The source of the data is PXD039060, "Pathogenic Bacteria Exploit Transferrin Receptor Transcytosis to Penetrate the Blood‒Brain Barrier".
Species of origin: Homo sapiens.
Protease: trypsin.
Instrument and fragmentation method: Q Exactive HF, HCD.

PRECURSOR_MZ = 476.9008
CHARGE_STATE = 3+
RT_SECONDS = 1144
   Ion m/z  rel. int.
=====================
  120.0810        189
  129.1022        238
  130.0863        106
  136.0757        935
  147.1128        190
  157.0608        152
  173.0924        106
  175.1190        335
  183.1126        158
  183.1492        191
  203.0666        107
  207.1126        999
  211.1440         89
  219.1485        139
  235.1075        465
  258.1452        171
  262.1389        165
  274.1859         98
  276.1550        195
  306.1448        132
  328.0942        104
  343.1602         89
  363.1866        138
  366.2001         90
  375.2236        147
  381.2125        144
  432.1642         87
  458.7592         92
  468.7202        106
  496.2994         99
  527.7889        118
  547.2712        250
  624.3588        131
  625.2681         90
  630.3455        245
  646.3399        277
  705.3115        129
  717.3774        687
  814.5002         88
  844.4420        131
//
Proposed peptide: SDGDPIVDPEKEK
Estimated confidence: 0.99
Not ruled out: nothing close
PTMs: none
Molecular formula: C60H97N15O25
Precursor mass error: +1.8 ppm
Bonds covered: 6 of 12
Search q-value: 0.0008
Source protein: SWI/SNF complex subunit SMARCC2 (SMARCC2, Q8TAQ2)
Organism: Homo sapiens
Precursor neutral mass: 1427.681 Da
Residues the ladder does not order: S1-D2, G3-D4, P5-I6, V7-D8, P9-K11
Fragment annotation:
  129.1022 y1-H2O
  130.0863 y1-NH3
  147.1128 y1
  203.0666 b2
  258.1452 y2-H2O
  276.1550 y2
  527.7889 y9(2+)
  630.3455 y5
  844.4420 y7